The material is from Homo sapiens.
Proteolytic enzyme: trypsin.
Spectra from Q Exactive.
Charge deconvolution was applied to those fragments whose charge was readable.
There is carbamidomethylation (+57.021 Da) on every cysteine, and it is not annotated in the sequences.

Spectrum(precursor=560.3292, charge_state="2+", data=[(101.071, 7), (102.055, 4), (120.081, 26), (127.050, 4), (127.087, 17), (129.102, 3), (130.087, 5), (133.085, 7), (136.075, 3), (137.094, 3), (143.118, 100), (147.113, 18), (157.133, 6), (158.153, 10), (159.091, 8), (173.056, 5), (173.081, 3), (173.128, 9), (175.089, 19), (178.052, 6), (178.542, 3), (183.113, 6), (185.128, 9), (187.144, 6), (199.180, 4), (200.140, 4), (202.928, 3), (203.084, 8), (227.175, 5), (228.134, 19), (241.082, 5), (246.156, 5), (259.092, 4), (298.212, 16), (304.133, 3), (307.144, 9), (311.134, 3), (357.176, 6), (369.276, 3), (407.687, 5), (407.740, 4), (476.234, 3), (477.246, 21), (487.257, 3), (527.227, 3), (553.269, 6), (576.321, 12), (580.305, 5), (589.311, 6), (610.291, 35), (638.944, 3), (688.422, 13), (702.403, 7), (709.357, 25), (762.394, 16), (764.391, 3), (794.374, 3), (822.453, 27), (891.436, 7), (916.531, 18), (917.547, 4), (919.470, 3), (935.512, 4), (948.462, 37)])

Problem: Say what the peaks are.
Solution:
136.075,imm. Y
157.133,a2
185.128,b2
298.212,b3
553.269,y5
610.291,y6
709.357,y7
822.453,y8

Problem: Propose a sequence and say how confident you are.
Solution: {"ALILVGGYGTR": "high"}

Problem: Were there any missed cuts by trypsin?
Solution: There are none.

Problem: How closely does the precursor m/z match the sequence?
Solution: Calculated m/z: 560.3297; error: -0.8 ppm.

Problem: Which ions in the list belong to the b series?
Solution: b2 and b3.

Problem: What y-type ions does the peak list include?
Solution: y5, y6, y7 and y8.